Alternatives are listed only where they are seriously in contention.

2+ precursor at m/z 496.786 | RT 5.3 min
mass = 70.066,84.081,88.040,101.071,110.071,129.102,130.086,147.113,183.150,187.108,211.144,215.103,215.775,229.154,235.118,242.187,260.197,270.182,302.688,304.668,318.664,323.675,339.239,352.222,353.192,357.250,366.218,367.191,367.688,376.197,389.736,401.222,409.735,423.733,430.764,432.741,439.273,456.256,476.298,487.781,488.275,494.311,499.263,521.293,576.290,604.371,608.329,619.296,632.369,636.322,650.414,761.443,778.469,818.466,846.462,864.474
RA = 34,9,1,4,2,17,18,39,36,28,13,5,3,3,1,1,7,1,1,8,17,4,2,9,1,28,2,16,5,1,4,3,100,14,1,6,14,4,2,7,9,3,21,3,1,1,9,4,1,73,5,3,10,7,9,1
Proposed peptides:
1. DVQRHPIK 0.99
Chemical formula: C43H73N15O12 | Matched intensity: 75% | Bonds covered: 7 of 7 | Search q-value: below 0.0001 | Protein: Large ribosomal subunit protein bL25 (rplY, Q0RCD5) | Protein's organism: Frankia alni | Order taken from the database: none
Annotation: y1 147.113, y2 260.197, y3 357.250, y4 494.311, y5 650.414, y6 778.469, y6++ 389.736, y7++ 439.273, b2 215.103, b4 499.263, b5 636.322, b5++ 318.664, b6++ 367.191, b7 846.462, b7++ 423.733, y1-H2O 129.102, y1-NH3 130.086, y2-H2O 242.187, y3-H2O 339.239, y4-H2O 476.298, y6-NH3 761.443, b5-NH3 619.296, a1 88.040, a2 187.108, a5 608.329, a7 818.466, precursor-H2O++ 487.781, precursor-NH3++ 488.275, internal PI-CO 183.150, internal PI 211.144, internal HP 235.118, internal VQRH 521.293, immonium P 70.066, immonium K-NH3 84.081, immonium Q 101.071, immonium H 110.071

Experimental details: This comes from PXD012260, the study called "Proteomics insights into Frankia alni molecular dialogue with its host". In terms of species, the sample is from Frankia alni ACN14a. The sample: strain: ACN14a. Proteins were digested with trypsin. Which instrument? Q Exactive.